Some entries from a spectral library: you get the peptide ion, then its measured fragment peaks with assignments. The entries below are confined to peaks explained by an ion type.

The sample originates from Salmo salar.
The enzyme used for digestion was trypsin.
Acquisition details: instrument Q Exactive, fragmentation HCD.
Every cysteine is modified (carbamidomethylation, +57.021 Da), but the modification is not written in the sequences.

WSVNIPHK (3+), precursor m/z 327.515
    110.072 = 24.5 "imm. H"
    129.102 = 10.9 "y1-18"
    130.086 = 9.0 "y1-17"
    147.113 = 11.5 "y1"
    159.092 = 100.0 "imm. W"
    191.115 = 8.5 "y3^2"
    256.108 = 6.6 "b2-18"
    266.161 = 24.0 "y2-18"
    274.118 = 7.0 "b2"
    284.171 = 35.3 "y2"
    301.151 = 7.4 "internal SVN"
    355.176 = 8.9 "b3-18"
    363.214 = 16.1 "y3-18"
    381.224 = 79.4 "y3"
    470.203 = 11.5 "b4-17"
    494.310 = 4.0 "y4"
    591.325 = 5.5 "y5-17"
    608.351 = 13.6 "y5"
Probability: 99%

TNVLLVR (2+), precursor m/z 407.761
    112.087 = 3.7 "imm. R-17"
    158.092 = 15.9 "y1-17"
    175.119 = 78.8 "y1"
    185.165 = 13.0 "internal VL-28"
    186.124 = 11.2 "internal NV-28"
    188.103 = 11.2 "a2"
    198.087 = 8.3 "b2-18"
    199.071 = 13.4 "b2-17"
    199.180 = 65.4 "internal LL-28"
    213.159 = 12.6 "internal VL"
    214.119 = 4.8 "internal NV"
    216.098 = 100.0 "b2"
    227.175 = 20.2 "internal LL"
    257.161 = 14.7 "y2-17"
    274.187 = 19.2 "y2"
    298.139 = 8.0 "b3-17"
    315.167 = 9.9 "b3"
    326.244 = 6.7 "internal VLL"
    370.245 = 9.0 "y3-17"
    387.271 = 68.1 "y3"
    483.330 = 4.0 "y4-17"
    500.355 = 79.8 "y4"
    599.423 = 59.9 "y5"
    696.440 = 5.7 "y6-17"
    713.464 = 10.9 "y6"
Probability: 99%